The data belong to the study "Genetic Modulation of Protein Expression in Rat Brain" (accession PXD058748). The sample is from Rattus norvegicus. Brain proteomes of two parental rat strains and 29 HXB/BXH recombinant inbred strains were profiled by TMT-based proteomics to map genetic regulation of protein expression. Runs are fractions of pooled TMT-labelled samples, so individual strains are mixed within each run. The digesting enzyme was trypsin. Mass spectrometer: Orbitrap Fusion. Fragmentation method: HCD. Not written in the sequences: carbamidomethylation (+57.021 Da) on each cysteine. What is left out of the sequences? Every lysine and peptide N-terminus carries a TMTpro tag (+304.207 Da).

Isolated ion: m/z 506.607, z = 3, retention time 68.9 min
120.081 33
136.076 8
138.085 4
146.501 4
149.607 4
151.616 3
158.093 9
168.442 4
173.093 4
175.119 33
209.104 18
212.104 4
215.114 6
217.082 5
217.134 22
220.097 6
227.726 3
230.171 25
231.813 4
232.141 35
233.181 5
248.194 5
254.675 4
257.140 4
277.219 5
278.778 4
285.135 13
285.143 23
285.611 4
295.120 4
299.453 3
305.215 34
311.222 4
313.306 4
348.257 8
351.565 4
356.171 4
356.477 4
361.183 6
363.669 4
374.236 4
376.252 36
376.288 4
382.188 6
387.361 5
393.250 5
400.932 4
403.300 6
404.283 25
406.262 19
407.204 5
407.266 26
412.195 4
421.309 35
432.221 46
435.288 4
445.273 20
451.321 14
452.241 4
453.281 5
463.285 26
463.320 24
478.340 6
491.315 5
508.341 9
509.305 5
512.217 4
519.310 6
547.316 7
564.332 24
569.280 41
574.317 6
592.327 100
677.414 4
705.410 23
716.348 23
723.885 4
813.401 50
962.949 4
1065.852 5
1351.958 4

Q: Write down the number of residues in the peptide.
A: Residue count: 11.

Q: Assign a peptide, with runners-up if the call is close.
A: ASEIPFHAEGR
How sure: almost certain

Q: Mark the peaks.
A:
* 120.081 = immonium F
* 158.093 = y1-NH3+
* 175.119 = y1+
* 209.104 = int. HA
* 215.114 = y2-NH3+
* 217.082 = int. SE
* 232.141 = y2+
* 257.140 = int. FH-CO
* 285.135 = int. FH
* 285.143 = y5++
* 305.215 = whole tag
* 348.257 = a1+
* 356.171 = int. FHA
* 361.183 = y3+
* 376.252 = b1+
* 382.188 = int. PFH
* 407.204 = y7++
* 432.221 = y4+
* 435.288 = a2+
* 445.273 = b2-H2O+
* 463.285 = b2+
* 564.332 = a3+
* 569.280 = y5+
* 574.317 = b3-H2O+
* 592.327 = b3+
* 677.414 = a4+
* 705.410 = b4+
* 716.348 = y6+
* 813.401 = y7+